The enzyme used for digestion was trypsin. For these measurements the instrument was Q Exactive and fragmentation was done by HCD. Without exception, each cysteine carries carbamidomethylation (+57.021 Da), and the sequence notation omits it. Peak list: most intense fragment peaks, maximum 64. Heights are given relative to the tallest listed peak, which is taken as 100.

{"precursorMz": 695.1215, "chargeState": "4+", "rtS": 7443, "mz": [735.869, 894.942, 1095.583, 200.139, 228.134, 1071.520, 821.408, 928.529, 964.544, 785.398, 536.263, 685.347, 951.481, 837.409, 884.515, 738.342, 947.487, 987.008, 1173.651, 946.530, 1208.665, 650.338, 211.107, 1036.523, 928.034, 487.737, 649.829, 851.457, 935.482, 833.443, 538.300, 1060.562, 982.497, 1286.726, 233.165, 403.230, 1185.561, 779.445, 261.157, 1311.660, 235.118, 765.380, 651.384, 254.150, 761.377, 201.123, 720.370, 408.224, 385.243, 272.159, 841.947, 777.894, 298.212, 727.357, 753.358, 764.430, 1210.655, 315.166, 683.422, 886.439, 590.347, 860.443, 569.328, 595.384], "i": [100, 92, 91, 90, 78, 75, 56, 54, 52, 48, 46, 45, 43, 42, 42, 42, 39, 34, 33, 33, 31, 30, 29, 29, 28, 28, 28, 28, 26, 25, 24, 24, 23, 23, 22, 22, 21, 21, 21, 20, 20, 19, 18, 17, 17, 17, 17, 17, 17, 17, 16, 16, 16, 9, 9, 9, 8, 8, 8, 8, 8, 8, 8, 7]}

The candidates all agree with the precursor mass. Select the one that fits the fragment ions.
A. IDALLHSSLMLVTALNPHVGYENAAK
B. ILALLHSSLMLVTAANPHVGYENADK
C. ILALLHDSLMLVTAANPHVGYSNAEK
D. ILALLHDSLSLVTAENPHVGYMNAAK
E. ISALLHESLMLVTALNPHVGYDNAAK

Option E. Compare the matched b and y ions: 1 for A, 1 for B, 1 for C, 2 for D and 20 for E.

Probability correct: 99%
Marked peaks:
- 403.23: y4
- 738.34: y7
- 837.41: y8
- 487.74: y9^2
- 1071.52: y10
- 536.26: y10^2
- 1185.56: y11
- 649.83: y12^2
- 685.35: y13^2
- 735.87: y14^2
- 785.40: y15^2
- 841.95: y16^2
- 201.12: b2
- 272.16: b3
- 385.24: b4
- 764.43: b7
- 851.46: b8
- 964.54: b9
- 1095.58: b10
- 1208.67: b11
- 200.14: y2-18
- 727.36: y14-17^2
- 254.15: b3-18
- 833.44: b8-18
- 946.53: b9-18
- 228.13: int LN
- 235.12: int PH
Probably co-isolated: LAIFSDKFQTGLDLEFNK (3+), giving y2 261.16, b3 298.21, y3 408.22, y6 765.38, y8 935.48, y9 1036.52, y11 1311.66